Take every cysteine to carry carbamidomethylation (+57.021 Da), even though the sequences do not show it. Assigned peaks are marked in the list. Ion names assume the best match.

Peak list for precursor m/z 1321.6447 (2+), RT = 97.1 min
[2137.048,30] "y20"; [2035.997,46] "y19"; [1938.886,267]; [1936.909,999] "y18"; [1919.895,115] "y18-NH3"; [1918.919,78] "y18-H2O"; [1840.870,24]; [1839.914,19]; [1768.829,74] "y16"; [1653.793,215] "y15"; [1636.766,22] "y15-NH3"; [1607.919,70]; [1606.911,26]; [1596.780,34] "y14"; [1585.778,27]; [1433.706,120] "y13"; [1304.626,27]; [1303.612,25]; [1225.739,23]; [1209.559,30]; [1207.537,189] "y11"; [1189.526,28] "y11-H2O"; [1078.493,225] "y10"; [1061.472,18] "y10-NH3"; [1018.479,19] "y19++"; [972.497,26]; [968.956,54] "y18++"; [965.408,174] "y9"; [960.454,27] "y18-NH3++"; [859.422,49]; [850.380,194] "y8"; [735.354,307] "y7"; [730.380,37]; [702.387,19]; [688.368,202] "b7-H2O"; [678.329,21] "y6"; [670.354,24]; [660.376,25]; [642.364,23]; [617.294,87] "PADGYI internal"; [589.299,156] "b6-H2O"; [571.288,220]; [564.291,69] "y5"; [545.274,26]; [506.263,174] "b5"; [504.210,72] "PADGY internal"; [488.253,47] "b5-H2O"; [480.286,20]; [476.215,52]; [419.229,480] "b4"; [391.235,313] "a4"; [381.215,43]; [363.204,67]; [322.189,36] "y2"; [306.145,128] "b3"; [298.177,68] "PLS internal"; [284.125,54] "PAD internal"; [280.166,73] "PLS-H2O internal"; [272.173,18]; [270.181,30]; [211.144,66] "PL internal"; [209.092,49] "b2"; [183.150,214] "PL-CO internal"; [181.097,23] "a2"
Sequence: [Gln->pyro-Glu]-QPPLSTVPADGYILELDDGNGGQFR
Assignment confidence: very high
Also possible: none found
Modified residues: cyclisation to pyroglutamate on the N-terminus
Elemental formula: C117H176N30O40
Calculated monoisotopic mass: 2641.2660 Da
Explained intensity: 81%
Cleavages seen: 18 of 24
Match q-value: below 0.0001
Protein match: E3 ubiquitin-protein ligase TRIM9 (TRIM9, Q9C026)
Species: Homo sapiens
Order taken from the database: Q1-P2, P8-A9, G21-Q23, F24-R25

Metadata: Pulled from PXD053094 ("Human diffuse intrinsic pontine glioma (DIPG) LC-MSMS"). The sample comes from Homo sapiens. Sample conditions: material: anti-Flag immunoprecipitate from whole-cell lysate; extract: Flag affinity pull-down, SDS-PAGE gel bands. Protein digestion was performed with trypsin. Recorded with HCD fragmentation (instrument: Q Exactive HF).